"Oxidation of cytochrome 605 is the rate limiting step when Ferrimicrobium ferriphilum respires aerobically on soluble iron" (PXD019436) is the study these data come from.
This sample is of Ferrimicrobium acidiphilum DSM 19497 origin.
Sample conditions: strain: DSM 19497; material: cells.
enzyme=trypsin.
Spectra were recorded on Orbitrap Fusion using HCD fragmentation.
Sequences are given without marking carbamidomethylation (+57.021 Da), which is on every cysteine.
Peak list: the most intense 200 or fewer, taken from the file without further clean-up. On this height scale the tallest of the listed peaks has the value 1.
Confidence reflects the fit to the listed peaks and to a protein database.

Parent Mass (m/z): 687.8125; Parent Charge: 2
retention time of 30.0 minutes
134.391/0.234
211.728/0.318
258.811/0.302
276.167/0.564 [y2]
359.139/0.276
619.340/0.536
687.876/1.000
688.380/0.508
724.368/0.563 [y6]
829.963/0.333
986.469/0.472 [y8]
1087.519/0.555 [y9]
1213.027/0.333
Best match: TGETDFAYVDTR
Probability correct: 0.90
Modified residues: none
Bond coverage: 4 of 11
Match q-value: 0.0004
Source protein: Twitching mobility protein (pilT1, A0A0D8FYA7)
Taxon: Ferrimicrobium acidiphilum
Observed mass: 1373.610 Da
Stretches of unproven order: T1-E3, D5-F6, A7-D10, T11-R12